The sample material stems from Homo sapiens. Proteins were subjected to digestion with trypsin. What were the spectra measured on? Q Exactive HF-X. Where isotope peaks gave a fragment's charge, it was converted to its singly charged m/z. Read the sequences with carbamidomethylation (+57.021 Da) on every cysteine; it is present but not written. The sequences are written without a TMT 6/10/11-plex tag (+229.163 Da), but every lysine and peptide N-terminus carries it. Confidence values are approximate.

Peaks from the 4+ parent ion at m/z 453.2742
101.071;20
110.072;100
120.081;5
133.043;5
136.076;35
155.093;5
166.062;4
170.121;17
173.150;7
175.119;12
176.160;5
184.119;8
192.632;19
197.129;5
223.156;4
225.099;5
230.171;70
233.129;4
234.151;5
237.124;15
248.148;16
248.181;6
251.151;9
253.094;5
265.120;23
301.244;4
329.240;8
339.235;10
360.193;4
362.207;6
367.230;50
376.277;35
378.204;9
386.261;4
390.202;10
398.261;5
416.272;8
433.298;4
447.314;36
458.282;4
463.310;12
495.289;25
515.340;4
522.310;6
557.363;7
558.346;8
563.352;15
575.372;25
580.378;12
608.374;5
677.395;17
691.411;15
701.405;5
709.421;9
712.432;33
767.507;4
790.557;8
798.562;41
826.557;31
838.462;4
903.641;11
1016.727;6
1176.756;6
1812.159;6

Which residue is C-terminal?
K, that is, lysine.

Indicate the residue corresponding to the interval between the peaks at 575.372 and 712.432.
Subtraction gives 137.060, which matches the residue mass of histidine (H) (137.059).

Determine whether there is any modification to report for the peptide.
Negative.

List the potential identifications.
HQITYLIHQAK
Match probability: 99%
Close rivals: -

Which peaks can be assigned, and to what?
[(110.07, "H immonium"), (230.17, "cleaved tag"), (367.23, "b1"), (447.31, "y2"), (136.08, "Y immonium"), (376.28, "y1"), (712.43, "y4"), (575.37, "y3"), (495.29, "b2"), (265.12, "int TY"), (101.07, "Q immonium"), (248.15, "b2 2+"), (691.41, "b4-H2O"), (237.12, "int TY-CO"), (580.38, "a3"), (339.24, "a1"), (251.15, "int IH"), (709.42, "b4"), (378.20, "int ITY"), (558.35, "y3-NH3"), (184.12, "b1 2+"), (557.36, "y3-H2O"), (608.37, "b3"), (223.16, "int IH-CO"), (360.19, "int ITY-H2O")]

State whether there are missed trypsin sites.
None were missed.

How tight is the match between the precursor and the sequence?
Error in ppm: +0.6 (calculated m/z 453.2739).

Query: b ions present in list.
b1, b2, b3 and b4.